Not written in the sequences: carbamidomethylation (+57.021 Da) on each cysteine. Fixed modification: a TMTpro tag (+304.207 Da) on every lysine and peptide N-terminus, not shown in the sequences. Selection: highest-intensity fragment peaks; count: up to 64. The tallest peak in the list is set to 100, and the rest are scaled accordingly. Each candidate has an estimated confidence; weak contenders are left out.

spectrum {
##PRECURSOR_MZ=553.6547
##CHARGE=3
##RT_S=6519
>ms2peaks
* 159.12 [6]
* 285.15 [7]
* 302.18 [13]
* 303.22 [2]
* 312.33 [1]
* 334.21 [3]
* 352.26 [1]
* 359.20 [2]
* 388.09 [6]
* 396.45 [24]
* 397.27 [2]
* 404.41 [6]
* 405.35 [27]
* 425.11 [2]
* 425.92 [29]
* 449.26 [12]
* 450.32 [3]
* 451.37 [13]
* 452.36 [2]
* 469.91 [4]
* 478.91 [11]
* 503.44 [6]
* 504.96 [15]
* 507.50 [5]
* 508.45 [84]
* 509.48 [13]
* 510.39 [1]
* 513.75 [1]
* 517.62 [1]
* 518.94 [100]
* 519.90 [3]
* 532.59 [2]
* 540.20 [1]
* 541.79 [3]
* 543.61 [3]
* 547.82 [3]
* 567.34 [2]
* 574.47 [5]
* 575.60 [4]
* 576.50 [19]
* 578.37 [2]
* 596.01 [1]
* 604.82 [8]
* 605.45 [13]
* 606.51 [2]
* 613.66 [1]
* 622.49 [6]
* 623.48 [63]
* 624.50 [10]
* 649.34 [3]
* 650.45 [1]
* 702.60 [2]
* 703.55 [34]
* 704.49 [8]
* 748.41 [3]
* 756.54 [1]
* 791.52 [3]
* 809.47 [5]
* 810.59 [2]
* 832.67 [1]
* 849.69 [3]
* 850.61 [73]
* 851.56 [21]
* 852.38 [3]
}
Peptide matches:
* VVAEFWDGK, probability 99%
Chemical formula: C66[13C]14H121N13[15N]4O20; Calculated mass: 1657.9325 Da; Matched intensity: 80%; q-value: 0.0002; Protein match: N-acetyltransferase ESCO2 (ESCO2, Q56NI9); Protein positions: 428-436; Species: Homo sapiens; Observed mass: 1657.942 Da; Order taken from the database: none
Peak labels: 159.12 = imm. W, 396.45 = y4-H2O++, 404.41 = b1+, 405.35 = y4++, 425.92 = b5++, 451.37 = y1+, 452.36 = y1+ isotope, 478.91 = y5++, 503.44 = b2+, 508.45 = y2+, 509.48 = y2+ isotope, 518.94 = b6++, 543.61 = y6++, 574.47 = b3+, 576.50 = b7++, 604.82 = b8++, 623.48 = y3+, 624.50 = y3+ isotope, 703.55 = b4+, 704.49 = b4+ isotope, 791.52 = y4-H2O+, 809.47 = y4+, 810.59 = y4+ isotope, 850.61 = b5+, 851.56 = b5+ isotope

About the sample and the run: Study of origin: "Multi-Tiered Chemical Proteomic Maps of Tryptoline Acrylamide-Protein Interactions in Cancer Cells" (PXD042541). This one is from Homo sapiens. Experimental condition: strain: Ramos; material: cells. The proteins had been digested by trypsin. How were the ions fragmented? By CID. Fragment masses are of low resolution, good to about 0.5 m/z.